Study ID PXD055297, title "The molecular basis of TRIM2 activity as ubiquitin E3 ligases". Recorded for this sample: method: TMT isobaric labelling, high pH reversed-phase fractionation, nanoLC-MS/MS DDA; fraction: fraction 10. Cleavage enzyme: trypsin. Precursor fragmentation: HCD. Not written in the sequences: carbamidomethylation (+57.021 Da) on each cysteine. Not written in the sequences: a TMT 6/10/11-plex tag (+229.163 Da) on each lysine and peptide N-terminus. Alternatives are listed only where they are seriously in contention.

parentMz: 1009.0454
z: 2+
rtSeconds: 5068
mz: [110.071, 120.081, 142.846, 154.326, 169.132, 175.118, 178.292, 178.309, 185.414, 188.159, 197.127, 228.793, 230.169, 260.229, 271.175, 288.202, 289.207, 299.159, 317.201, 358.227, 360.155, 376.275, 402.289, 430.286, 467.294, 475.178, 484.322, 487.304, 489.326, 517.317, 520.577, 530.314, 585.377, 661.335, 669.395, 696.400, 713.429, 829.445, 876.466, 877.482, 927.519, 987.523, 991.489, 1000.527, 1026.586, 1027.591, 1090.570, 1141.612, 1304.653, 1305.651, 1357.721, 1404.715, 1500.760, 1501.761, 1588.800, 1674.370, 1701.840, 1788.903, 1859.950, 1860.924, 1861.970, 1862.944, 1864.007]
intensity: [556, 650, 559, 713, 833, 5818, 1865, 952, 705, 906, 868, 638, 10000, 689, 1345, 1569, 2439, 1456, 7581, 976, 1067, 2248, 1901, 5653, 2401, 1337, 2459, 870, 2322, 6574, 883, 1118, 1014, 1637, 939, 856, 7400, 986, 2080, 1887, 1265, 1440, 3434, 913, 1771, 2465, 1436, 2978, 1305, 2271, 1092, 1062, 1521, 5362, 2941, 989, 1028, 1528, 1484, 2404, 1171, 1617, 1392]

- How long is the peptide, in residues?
  A total of 16 residues.

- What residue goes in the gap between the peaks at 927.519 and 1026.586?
  The residue matching the gap of 99.067 is valine (V), residue mass 99.068.

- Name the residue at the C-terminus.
  Residue: arginine (R).

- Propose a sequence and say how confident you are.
  SLSPFDDVVDQTPVIR [0.99]

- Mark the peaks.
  [(120.081, "Imm-F"), (169.132, "PV-CO internal"), (175.118, "y1+"), (197.127, "PV internal"), (230.169, "intact tag"), (271.175, "y2-NH3+"), (288.202, "y2+"), (289.207, "a1+"), (317.201, "b1+"), (360.155, "PFD internal"), (402.289, "a2+"), (430.286, "b2+"), (467.294, "y4-NH3+"), (475.178, "PFDD internal"), (484.322, "y4+"), (489.326, "a3+"), (517.317, "b3+"), (585.377, "y5+"), (696.400, "y6-NH3+"), (713.429, "y6+"), (876.466, "b6+"), (927.519, "y8+"), (991.489, "b7+"), (1000.527, "prec-NH3++"), (1026.586, "y9+"), (1090.570, "b8+"), (1141.612, "y10+"), (1304.653, "b10+"), (1500.760, "y13+")]

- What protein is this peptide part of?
  E3 ubiquitin-protein ligase RNF213 (Rnf213, E9Q555, Mus musculus), residues 4066 to 4081.